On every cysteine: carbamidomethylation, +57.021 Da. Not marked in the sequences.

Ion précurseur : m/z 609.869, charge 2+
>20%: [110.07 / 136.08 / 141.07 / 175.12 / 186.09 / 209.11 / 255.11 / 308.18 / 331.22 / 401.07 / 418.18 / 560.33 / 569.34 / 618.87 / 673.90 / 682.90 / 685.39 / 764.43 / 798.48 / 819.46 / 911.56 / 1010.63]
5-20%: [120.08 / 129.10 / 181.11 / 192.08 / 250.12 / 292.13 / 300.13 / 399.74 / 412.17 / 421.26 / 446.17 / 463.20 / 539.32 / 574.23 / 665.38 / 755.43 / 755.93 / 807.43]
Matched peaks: y1 +R at 175.12, y5 at 685.39, y6 +L at 798.48, y6^2+ at 399.74, y7 +I at 911.56, y8 +V at 1010.63, b2 +AH at 209.11, b3 +V at 308.18, b4 +I at 421.26, a2 at 181.11, immonium H at 110.07, immonium Y at 136.08
Call: AHVILPYHIR (prob. 99%)
Formula: C58H91N17O12 | Theoretical neutral mass: 1217.7033 Da | Protein: Adenylosuccinate synthetase (purA, A0A1D2LGJ9) | Organism: Brochothrix thermosphacta

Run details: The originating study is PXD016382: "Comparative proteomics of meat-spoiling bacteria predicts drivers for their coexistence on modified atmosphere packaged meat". Sample conditions: material: bacterial cells; medium: meat simulation medium; time: exponential growth phase. The protease here was trypsin. Instrument: Q Exactive HF-X (fragmentation by HCD).